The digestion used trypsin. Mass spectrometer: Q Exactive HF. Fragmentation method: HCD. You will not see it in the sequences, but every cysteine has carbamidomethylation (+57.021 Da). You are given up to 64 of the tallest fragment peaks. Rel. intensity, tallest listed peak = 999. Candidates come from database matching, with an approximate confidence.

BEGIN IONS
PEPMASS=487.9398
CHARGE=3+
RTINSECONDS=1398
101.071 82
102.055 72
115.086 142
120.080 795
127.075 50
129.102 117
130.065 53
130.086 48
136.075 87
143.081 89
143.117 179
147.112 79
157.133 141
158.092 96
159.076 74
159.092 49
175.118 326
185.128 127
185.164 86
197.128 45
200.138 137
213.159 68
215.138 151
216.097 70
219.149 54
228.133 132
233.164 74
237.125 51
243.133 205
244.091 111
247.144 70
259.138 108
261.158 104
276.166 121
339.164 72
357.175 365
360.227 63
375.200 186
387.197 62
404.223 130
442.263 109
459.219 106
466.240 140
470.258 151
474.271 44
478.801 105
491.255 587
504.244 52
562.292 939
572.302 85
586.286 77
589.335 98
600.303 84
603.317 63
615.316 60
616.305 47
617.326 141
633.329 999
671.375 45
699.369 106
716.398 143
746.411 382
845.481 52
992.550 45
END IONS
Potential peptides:
1. LENLFVLAASQTR	99%
Formula: C65H108N18O20; Monoisotopic mass: 1460.7987 Da; Precursor mass error: -0.8 ppm; Explained intensity: 86%; Bond coverage: 11 of 12
Peak labels: y1 (175.118), y2 (276.166), y3 (404.223), y4 (491.255), y5 (562.292), y6 (633.329), y7 (746.411), y8 (845.481), y9 (992.550), b2 (243.133), b3 (357.175), b4 (470.258), b5 (617.326), b6 (716.398), y1-NH3 (158.092), y2-NH3 (259.138), y3-NH3 (387.197), y4-H2O++ (237.125), y6-H2O (615.316), y6-NH3 (616.305), b3-H2O (339.164), b5-NH3 (600.303), b6-NH3 (699.369), a2 (215.138), a4 (442.263), a5 (589.335), internal-AA-CO (115.086), internal-AA (143.081), internal-LA-CO (157.133), internal-AS (159.076), internal-LA (185.128), internal-VL-CO (185.164), internal-NL-CO (200.138), internal-VL (213.159), internal-SQ (216.097), internal-FV-CO (219.149), internal-NL (228.133), internal-LF-CO (233.164), internal-EN (244.091), internal-FV (247.144), internal-LF (261.158), internal-LFV (360.227), internal-NLF (375.200), internal-NLFV (474.271), internal-ENLF (504.244), imm Q (101.071), imm E (102.055), imm F (120.080)